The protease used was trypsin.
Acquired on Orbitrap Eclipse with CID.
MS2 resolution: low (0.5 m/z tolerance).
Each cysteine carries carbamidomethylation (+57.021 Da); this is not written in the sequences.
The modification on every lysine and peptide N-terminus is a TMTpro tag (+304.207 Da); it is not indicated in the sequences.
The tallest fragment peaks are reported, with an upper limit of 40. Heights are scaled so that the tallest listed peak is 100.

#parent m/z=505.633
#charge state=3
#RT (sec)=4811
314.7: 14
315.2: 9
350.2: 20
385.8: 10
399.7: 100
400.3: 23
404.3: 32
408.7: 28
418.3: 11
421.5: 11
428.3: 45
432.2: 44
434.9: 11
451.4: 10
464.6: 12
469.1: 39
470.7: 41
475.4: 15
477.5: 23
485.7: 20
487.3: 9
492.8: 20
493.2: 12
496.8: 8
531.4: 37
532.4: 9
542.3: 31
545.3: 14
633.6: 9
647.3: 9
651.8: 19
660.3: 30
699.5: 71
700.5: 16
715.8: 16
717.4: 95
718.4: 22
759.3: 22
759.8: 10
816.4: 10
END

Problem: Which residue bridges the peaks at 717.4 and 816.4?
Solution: The gap comes to 99.0. The residue that fits is valine (V), residue mass 99.1.

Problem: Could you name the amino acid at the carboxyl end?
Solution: Arginine (R).

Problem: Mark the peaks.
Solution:
ion	m/z
y4	432.2
y5 +I	545.3
y6 +D	660.3
y7 +G	717.4
y8 +V	816.4
y8++	408.7
y10++ +PA	492.8
b1 +I	418.3
b2 +L	531.4
b4 +PA	699.5
b6++ +VG	428.3
b7++ +D	485.7
b8++ +I	542.3
b2 M+1	532.4
b4 M+1	700.5
y7 M+1	718.4

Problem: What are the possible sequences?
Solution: {"ILPAVGDIDAAR": "very strong, 99%"}

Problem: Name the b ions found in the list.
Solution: b1, b2, b4, b6, b7 and b8.

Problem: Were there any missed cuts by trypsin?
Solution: Zero missed sites.